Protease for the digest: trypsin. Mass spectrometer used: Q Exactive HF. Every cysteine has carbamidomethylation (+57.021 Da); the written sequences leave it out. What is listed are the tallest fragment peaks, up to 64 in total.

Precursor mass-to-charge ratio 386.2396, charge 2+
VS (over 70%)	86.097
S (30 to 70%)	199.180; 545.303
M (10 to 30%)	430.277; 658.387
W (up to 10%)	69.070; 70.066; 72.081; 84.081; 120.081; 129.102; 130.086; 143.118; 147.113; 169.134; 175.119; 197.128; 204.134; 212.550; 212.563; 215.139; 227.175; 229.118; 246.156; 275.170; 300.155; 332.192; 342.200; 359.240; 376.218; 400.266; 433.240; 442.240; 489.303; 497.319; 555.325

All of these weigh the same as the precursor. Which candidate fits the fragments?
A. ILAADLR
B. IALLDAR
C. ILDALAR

C; ILDALAR. The number of matched b and y ions is 4 for A, 3 for B and 8 for C.

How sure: very strong
Fragment matches: 86.097 -> L/I immonium, 175.119 -> y(1), 199.180 -> a(2), 227.175 -> b(2), 229.118 -> int LD, 246.156 -> y(2), 300.155 -> int LDA, 342.200 -> b(3), 359.240 -> y(3), 430.277 -> y(4), 545.303 -> y(5), 658.387 -> y(6)